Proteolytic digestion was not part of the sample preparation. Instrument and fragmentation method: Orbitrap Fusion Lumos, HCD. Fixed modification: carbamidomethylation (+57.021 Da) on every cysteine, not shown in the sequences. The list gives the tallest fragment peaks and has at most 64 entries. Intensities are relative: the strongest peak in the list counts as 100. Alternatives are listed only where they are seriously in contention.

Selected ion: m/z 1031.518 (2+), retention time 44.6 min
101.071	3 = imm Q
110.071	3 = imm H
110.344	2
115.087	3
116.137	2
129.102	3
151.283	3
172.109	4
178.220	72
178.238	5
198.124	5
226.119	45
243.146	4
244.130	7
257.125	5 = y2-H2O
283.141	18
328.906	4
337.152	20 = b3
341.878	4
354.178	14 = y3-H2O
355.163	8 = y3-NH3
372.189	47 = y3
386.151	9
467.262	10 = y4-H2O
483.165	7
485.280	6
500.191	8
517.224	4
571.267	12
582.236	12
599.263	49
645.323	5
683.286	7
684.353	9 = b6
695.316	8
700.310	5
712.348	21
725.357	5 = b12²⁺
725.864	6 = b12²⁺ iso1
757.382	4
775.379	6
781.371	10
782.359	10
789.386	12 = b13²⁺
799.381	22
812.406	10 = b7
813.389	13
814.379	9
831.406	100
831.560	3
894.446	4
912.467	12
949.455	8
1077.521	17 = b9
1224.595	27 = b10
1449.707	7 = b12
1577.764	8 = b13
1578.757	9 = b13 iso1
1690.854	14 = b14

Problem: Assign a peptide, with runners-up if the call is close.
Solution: (pyro)-QPQLPHQHQFPQQLPQQ
Certainty: 0.99
Alternatives: none found